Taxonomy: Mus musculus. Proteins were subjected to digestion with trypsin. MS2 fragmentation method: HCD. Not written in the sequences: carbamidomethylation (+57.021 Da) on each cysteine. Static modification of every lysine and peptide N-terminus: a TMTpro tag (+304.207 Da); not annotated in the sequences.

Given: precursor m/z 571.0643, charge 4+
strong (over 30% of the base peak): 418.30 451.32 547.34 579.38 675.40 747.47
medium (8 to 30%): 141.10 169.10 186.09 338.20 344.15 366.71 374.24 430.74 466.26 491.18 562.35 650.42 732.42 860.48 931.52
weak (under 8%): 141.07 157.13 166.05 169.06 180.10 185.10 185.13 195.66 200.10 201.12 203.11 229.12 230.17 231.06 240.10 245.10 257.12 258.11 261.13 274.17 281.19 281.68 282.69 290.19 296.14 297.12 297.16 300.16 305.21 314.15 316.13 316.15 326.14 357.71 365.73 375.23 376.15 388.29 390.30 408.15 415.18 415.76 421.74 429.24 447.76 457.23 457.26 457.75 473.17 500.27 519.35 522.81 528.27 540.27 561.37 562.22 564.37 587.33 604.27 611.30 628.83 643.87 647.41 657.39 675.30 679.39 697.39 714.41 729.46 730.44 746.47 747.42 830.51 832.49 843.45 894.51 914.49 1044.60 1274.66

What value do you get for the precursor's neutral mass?
With 1.00728 as the proton mass, (m/z − 1.00728) × 4 = 2280.228 Da.

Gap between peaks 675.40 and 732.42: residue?
The two peaks differ by 57.02; this matches glycine (G), residue mass 57.02.

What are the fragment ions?
747.47 is y4, 547.34 is b2, 579.38 is y2, 451.32 is y1, 418.30 is b1, 675.40 is b3, 374.24 is y4^2+, 931.52 is b6, 860.48 is b5, 344.15 is IDD internal, 186.09 is QG internal, 732.42 is b4, 562.35 is y2-NH3, 650.42 is y3, 491.18 is DDLM[+15.9949] internal, 141.10 is PA-CO internal, 169.10 is PA internal, 415.18 is AIDD internal, 305.21 is cleaved tag, 157.13 is AI-CO internal, 1274.66 is b9, 240.10 is EQ-H2O internal, 297.16 is PAQ internal, 914.49 is b6-NH3, 730.44 is y4-NH3, 894.51 is y5, 447.76 is y5^2+, 390.30 is a1, 561.37 is y2-H2O, 376.15 is DLM[+15.9949] internal, 1044.60 is b7, 261.13 is LM[+15.9949] internal, 519.35 is a2, 281.68 is y2-NH3^2+, 258.11 is EQ internal, 657.39 is b3-H2O, 314.15 is QGQ internal, 830.51 is y5-CH4SO, 257.12 is GQA internal, 714.41 is b4-H2O, 290.19 is y2^2+, 647.41 is a3, 185.13 is AI internal, 832.49 is a5, 365.73 is y4-NH3^2+, 415.76 is y5-CH4SO^2+, 843.45 is b5-NH3, 229.12 is ID internal, 457.23 is IDDL internal, 231.06 is DD internal, 245.10 is M[+15.9949]P internal, 300.16 is AID internal, 201.12 is ID-CO internal, 316.13 is M[+15.9949]PA internal, 729.46 is y4-H2O, 200.10 is QA internal

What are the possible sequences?
LEQGQAIDDLM[+15.9949]PAQK [secure]